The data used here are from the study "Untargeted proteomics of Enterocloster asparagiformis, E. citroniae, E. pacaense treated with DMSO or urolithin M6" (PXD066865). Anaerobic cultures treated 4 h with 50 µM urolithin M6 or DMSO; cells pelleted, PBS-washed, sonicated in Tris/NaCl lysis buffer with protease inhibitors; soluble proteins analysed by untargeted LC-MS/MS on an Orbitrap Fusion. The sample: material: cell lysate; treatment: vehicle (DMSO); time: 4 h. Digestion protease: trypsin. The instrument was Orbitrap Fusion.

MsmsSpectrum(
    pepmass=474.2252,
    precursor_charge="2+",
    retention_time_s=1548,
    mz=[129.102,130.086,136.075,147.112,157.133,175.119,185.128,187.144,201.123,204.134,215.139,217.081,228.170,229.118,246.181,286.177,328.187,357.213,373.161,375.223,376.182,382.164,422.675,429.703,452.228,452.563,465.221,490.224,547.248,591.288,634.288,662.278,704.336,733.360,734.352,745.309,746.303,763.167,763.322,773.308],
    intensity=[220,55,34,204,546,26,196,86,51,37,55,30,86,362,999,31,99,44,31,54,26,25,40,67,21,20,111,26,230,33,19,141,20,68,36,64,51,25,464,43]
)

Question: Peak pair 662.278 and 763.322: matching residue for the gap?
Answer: For a gap of 101.044, the match is threonine (T), with residue mass 101.048.

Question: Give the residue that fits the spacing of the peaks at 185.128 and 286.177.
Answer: The difference is 101.049, which corresponds to threonine (T), residue mass 101.048.

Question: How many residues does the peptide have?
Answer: 9 amino acid residues.

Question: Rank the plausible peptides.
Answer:
#1 ALTNGDNDK (0.95)

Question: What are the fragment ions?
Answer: 147.112 y1, 376.182 y3, 662.278 y6, 763.322 y7, 382.164 y7^2, 185.128 b2, 286.177 b3, 129.102 y1-H2O, 130.086 y1-NH3, 745.309 y7-H2O, 373.161 y7-H2O^2, 429.703 y8-H2O^2, 157.133 a2, 465.221 p-H2O^2, 187.144 internal LT-CO, 215.139 internal LT